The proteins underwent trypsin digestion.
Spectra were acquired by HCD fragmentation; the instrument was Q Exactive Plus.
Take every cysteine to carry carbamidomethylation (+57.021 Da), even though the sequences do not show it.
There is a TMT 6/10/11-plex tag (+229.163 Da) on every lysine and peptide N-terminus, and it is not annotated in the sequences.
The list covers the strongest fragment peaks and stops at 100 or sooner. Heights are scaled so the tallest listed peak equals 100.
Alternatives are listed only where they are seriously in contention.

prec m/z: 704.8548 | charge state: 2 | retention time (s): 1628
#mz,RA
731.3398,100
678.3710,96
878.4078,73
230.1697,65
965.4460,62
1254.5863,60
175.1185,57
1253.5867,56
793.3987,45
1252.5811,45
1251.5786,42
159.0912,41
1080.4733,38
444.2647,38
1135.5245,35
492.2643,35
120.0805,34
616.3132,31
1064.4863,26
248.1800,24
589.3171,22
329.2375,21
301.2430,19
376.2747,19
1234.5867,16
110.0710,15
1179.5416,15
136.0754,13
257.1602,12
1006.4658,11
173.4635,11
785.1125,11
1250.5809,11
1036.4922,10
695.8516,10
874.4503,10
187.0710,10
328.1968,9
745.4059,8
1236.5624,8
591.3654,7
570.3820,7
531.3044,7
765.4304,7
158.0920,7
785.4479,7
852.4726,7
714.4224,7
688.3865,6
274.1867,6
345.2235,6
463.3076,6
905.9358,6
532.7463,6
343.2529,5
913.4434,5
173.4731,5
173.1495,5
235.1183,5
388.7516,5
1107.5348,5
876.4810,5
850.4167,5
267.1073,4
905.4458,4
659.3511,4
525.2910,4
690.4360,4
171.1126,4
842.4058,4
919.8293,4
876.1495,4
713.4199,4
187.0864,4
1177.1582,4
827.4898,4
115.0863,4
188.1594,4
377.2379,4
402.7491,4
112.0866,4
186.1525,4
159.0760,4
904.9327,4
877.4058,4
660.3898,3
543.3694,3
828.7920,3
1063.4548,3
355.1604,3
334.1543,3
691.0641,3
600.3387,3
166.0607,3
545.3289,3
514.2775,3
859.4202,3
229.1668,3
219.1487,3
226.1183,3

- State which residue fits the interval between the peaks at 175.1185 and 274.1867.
  A residue mass of 99.0684, that of valine (V), matches the observed gap of 99.0682.

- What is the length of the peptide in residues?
  Number of residues: 10.

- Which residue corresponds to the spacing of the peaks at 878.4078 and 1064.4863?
  A difference of 186.0785 is observed; it matches tryptophan (W), residue mass 186.0793.

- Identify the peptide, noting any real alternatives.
  1. VDGN[Deamidated]DFWAVR - 0.99

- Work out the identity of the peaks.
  [(112.0866, "imm R-NH3"), (120.0805, "imm F"), (158.0920, "y1-NH3"), (159.0912, "imm W"), (171.1126, "internal AV"), (175.1185, "y1"), (230.1697, "tag ion"), (257.1602, "y2-NH3"), (274.1867, "y2"), (301.2430, "a1"), (328.1968, "y3-NH3"), (329.2375, "b1"), (334.1543, "internal FW"), (345.2235, "y3"), (444.2647, "b2"), (514.2775, "y4-NH3"), (531.3044, "y4"), (616.3132, "b4"), (678.3710, "y5"), (695.8516, "p-H2O²⁺"), (731.3398, "b5"), (793.3987, "y6"), (850.4167, "a6"), (878.4078, "b6"), (965.4460, "y8"), (1036.4922, "a7"), (1063.4548, "y9-NH3"), (1064.4863, "b7"), (1080.4733, "y9"), (1107.5348, "a8"), (1135.5245, "b8"), (1234.5867, "b9")]

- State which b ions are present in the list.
  b1, b2, b4, b5, b6, b7, b8 and b9.